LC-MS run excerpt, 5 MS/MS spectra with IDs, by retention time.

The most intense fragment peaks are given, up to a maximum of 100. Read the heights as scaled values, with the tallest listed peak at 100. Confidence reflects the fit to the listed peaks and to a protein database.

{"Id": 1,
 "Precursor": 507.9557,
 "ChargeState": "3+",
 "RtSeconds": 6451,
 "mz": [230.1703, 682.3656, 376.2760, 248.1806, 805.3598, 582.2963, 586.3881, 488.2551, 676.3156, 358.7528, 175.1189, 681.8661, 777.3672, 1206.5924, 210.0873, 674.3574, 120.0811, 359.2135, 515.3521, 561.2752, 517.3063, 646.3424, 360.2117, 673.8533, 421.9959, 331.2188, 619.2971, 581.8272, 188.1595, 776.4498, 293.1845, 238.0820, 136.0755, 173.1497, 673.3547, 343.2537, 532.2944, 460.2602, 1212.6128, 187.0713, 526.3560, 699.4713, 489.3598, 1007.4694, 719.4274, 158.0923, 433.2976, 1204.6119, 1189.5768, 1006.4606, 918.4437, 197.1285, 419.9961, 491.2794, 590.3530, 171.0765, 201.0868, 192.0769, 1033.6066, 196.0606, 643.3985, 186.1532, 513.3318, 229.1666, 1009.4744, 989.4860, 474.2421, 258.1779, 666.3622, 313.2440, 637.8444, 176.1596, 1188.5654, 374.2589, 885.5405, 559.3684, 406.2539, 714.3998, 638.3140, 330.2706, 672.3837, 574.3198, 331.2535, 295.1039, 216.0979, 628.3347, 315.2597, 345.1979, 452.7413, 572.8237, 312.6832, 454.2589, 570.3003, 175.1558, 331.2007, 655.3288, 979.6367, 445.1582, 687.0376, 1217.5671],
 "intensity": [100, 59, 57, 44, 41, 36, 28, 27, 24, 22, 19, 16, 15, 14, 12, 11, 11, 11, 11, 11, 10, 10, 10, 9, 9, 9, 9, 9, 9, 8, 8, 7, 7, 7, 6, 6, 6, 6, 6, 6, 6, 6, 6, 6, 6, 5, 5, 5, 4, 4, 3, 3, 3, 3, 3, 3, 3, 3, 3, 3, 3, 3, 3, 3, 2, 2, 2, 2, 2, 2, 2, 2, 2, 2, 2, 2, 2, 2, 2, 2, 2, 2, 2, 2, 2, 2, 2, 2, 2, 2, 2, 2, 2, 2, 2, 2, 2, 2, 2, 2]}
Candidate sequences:
1. [TMT6plex]-EEMGELARK[TMT6plex] picked at isotope +1 0.99
Mods: a TMT 6/10/11-plex tag on the N-terminus and a TMT 6/10/11-plex tag on K9; Calculated monoisotopic mass: 1519.8434 Da; Bonds covered: 8 of 8; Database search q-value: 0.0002
Fragment annotation:
ion	m/z
y1	376.2760
y4++	358.7528
y7	1033.6066
y7++	517.3063
y8++	581.8272
b1	359.2135
b2	488.2551
b3	619.2971
b4	676.3156
b5	805.3598
b6	918.4437
b7	989.4860
y2-NH3	515.3521
y2-NH3++	258.1779
y3-NH3	586.3881
y4-NH3	699.4713
y6-NH3	885.5405
y8-H2O++	572.8237
a1	331.2188
a2	460.2602
a5	777.3672
intact tag	230.1703

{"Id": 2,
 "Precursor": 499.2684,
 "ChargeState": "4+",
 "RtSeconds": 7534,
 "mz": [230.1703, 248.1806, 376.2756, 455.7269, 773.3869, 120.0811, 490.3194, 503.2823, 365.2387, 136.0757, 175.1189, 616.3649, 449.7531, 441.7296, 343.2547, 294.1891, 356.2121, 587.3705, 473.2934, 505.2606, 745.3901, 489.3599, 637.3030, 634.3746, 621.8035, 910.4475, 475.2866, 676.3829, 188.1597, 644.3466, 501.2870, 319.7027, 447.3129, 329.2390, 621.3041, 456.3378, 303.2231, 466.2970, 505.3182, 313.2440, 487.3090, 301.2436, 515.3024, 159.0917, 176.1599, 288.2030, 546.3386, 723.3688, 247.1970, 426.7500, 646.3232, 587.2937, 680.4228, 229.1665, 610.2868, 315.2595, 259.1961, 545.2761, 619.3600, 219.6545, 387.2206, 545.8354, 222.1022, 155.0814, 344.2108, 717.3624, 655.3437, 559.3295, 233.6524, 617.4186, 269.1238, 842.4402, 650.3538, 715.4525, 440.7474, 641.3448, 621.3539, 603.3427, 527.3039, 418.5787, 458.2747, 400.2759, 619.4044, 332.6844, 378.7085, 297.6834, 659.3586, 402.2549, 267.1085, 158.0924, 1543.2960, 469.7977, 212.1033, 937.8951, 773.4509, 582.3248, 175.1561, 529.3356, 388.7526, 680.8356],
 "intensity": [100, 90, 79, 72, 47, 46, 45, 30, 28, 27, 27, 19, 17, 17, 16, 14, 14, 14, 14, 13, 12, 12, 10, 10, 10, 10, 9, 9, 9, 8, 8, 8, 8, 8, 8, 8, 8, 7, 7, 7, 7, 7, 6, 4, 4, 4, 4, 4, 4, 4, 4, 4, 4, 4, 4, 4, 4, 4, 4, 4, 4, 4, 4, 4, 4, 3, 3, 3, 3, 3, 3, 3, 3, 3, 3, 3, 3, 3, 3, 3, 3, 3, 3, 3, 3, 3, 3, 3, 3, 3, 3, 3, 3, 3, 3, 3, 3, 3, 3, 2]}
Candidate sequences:
1. [TMT6plex]-VGEEEHVYSFPNK[TMT6plex] picked at isotope +1 0.99
Mods: a TMT 6/10/11-plex tag on the N-terminus and a TMT 6/10/11-plex tag on K13; Calculated monoisotopic mass: 1992.0358 Da; Bonds covered: 9 of 12; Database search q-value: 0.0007
Fragment annotation:
ion	m/z
y1	376.2756
y2	490.3194
y3	587.3705
y3++	294.1891
b1	329.2390
b3	515.3024
b4	644.3466
b5	773.3869
b6	910.4475
b6++	455.7269
b7++	505.2606
y2-NH3	473.2934
b9-H2O++	621.3041
a1	301.2436
a3	487.3090
a5	745.3901
imm. F	120.0811
imm. Y	136.0757
intact tag	230.1703
b9-H2O++ iso1	621.8035

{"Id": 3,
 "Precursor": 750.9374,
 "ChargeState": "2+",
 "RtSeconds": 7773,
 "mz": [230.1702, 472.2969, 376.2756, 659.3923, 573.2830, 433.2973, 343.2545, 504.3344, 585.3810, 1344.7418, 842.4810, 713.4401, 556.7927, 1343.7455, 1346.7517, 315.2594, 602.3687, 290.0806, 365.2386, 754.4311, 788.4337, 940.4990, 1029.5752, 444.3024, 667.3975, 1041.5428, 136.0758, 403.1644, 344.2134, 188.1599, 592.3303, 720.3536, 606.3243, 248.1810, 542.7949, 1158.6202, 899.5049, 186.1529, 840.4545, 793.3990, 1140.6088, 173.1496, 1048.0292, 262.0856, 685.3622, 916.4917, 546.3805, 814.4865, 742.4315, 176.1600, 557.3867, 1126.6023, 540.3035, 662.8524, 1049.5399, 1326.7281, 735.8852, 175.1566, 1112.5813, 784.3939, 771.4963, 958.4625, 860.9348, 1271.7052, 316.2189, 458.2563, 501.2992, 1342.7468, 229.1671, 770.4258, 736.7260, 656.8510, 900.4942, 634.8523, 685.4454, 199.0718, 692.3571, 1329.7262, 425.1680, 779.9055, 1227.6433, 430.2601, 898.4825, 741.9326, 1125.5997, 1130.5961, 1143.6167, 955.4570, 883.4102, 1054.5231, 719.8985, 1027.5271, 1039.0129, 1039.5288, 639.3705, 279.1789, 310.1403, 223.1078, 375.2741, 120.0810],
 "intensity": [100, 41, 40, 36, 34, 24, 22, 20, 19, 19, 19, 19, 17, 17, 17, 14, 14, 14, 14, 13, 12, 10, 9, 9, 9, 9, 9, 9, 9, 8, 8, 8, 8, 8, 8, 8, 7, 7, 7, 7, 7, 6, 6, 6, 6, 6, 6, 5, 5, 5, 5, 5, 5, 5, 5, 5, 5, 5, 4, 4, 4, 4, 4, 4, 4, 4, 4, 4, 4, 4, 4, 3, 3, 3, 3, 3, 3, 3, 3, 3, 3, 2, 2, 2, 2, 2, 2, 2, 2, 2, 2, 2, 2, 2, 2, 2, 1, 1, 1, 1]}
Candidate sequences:
1. [TMT6plex]-LELQEGPEK[TMT6plex] 0.99
Mods: a TMT 6/10/11-plex tag on the N-terminus and a TMT 6/10/11-plex tag on K9; Calculated monoisotopic mass: 1499.8601 Da; Bonds covered: 7 of 8; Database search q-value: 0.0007
Fragment annotation:
ion	m/z
y1	376.2756
y3	602.3687
y4	659.3923
y5	788.4337
y6	916.4917
y7	1029.5752
y8	1158.6202
b1	343.2545
b2	472.2969
b3	585.3810
b4	713.4401
b5	842.4810
b6	899.5049
b8	1125.5997
y5-H2O	770.4258
y6-H2O	898.4825
y8-H2O	1140.6088
a1	315.2594
a2	444.3024
a3	557.3867
a4	685.4454
a5	814.4865
parent-H2O++	741.9326
intact tag	230.1702

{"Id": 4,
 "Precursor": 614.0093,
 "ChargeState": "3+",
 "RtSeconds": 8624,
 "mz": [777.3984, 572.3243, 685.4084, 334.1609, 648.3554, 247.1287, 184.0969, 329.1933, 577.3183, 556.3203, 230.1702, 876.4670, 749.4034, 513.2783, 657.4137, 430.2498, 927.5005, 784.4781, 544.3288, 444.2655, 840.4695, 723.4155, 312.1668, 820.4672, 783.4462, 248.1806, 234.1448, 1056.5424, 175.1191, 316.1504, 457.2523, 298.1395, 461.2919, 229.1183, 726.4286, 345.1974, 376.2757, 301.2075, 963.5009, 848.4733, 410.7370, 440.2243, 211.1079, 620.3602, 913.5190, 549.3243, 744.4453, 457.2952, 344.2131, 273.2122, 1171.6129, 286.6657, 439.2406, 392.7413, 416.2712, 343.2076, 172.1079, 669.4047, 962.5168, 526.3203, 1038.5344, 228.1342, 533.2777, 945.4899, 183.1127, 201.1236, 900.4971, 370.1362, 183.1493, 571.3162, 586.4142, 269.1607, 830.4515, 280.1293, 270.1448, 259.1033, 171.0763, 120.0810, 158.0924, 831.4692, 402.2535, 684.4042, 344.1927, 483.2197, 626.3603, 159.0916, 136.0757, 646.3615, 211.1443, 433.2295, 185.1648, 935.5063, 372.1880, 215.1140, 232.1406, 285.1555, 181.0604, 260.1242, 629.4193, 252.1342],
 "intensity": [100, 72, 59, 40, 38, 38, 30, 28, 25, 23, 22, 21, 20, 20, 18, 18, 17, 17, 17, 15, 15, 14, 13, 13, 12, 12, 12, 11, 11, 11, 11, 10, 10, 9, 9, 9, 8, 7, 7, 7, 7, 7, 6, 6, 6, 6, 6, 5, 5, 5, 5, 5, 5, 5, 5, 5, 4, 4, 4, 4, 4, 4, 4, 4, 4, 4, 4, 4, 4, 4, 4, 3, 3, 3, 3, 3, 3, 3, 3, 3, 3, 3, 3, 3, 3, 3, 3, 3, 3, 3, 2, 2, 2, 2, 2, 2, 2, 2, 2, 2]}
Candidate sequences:
1. [TMT6plex]-NLSLSSSTPPLPSPGR picked at isotope +1 0.99
Mods: a TMT 6/10/11-plex tag on the N-terminus; Calculated monoisotopic mass: 1838.0101 Da; Bonds covered: 13 of 15; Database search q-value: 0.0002
Fragment annotation:
ion	m/z
y1	175.1191
y2	232.1406
y3	329.1933
y5	513.2783
y6	626.3603
y7	723.4155
y8	820.4672
y8++	410.7370
y13++	648.3554
b1	344.2131
b2	457.2952
b3	544.3288
b4	657.4137
b5	744.4453
b6	831.4692
y1-NH3	158.0924
y2-NH3	215.1140
y3-NH3	312.1668
b3-H2O	526.3203
b5-H2O	726.4286
b7-H2O	900.4971
a4	629.4193
intact tag	230.1702

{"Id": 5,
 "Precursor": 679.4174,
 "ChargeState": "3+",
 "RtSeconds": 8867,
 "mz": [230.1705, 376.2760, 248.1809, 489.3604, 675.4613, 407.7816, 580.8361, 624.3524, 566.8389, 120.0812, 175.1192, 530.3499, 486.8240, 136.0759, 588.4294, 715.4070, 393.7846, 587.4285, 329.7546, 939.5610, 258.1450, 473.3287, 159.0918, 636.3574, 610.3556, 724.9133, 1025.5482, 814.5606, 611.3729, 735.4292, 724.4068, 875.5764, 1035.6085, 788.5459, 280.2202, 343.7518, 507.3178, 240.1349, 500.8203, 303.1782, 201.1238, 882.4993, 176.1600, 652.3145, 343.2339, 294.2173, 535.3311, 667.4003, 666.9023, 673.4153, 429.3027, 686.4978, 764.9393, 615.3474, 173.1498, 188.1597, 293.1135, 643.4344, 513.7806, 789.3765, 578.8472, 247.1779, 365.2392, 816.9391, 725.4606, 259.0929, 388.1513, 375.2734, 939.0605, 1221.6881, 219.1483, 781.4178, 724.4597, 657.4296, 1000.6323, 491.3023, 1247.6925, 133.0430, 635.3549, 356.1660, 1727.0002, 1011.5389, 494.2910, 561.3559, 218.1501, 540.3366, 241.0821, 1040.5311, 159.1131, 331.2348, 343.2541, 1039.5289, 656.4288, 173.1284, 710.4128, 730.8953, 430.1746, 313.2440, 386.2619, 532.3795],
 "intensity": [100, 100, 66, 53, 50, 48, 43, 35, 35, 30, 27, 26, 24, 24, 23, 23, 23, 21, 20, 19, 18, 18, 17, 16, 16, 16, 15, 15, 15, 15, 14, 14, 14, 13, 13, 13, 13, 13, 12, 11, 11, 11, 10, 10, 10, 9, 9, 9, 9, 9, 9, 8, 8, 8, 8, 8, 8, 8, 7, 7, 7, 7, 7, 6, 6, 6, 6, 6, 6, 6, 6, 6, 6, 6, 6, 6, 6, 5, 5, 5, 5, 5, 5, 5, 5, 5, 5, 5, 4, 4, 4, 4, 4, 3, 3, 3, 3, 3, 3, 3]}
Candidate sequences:
1. [TMT6plex]-K[TMT6plex]VQWC[Carbamidomethyl]SLSVIK[TMT6plex] picked at isotope +1 0.99
Mods: a TMT 6/10/11-plex tag on the N-terminus, a TMT 6/10/11-plex tag on K1, carbamidomethylation on C5 and a TMT 6/10/11-plex tag on K11; Calculated monoisotopic mass: 2034.2268 Da; Bonds covered: 10 of 10; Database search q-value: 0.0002
Fragment annotation:
ion	m/z
y1	376.2760
y2	489.3604
y3	588.4294
y4	675.4613
y5	788.5459
y6	875.5764
y7	1035.6085
y8	1221.6881
y10++	724.9133
b1	587.4285
b1++	294.2173
b2	686.4978
b2++	343.7518
b3	814.5606
b3++	407.7816
b4	1000.6323
b4++	500.8203
b5++	580.8361
b6	1247.6925
b6++	624.3524
b8++	724.4068
y5-NH3++	386.2619
b6-H2O++	615.3474
b8-H2O++	715.4070
b9-H2O++	764.9393
internal-SL-CO	173.1284
internal-SL	201.1238
imm. C(cam)	133.0430
imm. W	159.0918
intact tag	230.1705

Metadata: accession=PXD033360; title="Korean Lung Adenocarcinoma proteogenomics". Taxon: Homo sapiens. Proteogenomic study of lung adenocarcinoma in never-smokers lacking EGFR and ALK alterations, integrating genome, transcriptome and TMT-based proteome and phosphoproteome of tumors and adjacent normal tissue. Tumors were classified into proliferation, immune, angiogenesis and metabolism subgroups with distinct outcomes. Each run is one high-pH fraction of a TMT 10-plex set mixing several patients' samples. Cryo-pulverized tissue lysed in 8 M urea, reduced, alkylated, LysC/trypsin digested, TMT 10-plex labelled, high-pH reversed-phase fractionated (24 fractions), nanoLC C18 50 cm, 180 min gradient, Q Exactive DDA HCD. Recorded for this sample: material: lung tissue; clinical group: never-smoker lung adenocarcinoma without EGFR or ALK alteration; extract: tryptic peptides, high-pH reversed-phase fraction, global proteome; fraction: 7. Enzyme used for proteolysis: trypsin. Instrument: Q Exactive, HCD.